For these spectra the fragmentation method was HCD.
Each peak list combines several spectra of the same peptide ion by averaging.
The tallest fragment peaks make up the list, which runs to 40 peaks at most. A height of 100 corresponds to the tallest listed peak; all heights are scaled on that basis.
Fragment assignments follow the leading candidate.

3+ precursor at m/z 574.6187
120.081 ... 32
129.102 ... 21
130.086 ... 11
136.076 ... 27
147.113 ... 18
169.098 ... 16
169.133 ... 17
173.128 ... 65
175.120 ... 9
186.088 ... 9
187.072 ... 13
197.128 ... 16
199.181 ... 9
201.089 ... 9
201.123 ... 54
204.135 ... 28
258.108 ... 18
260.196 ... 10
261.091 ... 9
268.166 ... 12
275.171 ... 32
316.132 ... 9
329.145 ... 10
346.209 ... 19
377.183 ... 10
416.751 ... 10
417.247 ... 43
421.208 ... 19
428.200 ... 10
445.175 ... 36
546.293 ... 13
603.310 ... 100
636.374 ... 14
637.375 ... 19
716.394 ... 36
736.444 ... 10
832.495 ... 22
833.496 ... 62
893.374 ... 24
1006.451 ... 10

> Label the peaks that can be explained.
y1+ 147.113; y2+ 204.135; y3+ 275.171; y4+ 346.209; y5+ 417.247; y6+ 546.293; y7+ 603.310; y8+ 716.394; b8+ 893.374; b9+ 1006.451; y1-H2O+ 129.102; y1-NH3+ 130.086; b2-H2O+ 261.091; internal-GE 187.072; internal-EA 201.089; internal-GEA 258.108; internal-GIP 268.166; internal-PSM 316.132; internal-GEAA 329.145; internal-PSME 445.175; immonium Y 136.076

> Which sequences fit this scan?
* YN[Deamidated]GIPSMEILGEAAAGK, probability 0.99

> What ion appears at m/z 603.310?
m/z 603.310 is y7+: the last 7 residues (GEAAAGK), charge 1+.

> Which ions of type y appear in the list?
y1, y2, y3, y4, y5, y6, y7 and y8.